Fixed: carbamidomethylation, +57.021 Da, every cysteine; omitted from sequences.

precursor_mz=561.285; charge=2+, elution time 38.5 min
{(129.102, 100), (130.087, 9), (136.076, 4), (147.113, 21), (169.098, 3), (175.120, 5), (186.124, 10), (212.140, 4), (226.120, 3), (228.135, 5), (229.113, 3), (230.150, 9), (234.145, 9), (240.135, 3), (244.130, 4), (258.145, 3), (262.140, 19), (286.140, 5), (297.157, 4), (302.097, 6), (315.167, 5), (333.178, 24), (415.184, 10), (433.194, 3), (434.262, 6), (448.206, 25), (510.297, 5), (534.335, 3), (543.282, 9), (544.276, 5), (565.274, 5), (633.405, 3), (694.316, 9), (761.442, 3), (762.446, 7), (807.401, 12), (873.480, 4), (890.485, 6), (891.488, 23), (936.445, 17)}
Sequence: GKELEEFNR [99%]
Modifications: none
Share of listed intensity explained: 17%
Bond coverage: 5 of 8
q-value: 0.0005
From protein: Beta-ureidopropionase (101737692, A0A8R1WJ61)
Protein's organism: Bombyx mori
Observed mass: 1120.555 Da
Stretches of unproven order: G1-K2, E6-N8
Ion assignments: 936.445 is y7; 807.401 is y6; 186.124 is b2; 694.316 is y5; 315.167 is b3; 175.120 is y1; 565.274 is y4; 297.157 is b3-H2O; 169.098 is b2-NH3

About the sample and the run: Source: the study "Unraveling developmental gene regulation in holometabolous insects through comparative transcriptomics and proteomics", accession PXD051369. Sample origin: Bombyx mori. Sample conditions: material: whole animal; time: egg, freshly laid (white); stage: egg. The protein sample was treated with trypsin for digestion. Precursors were fragmented using HCD; instrument: Orbitrap Exploris 480.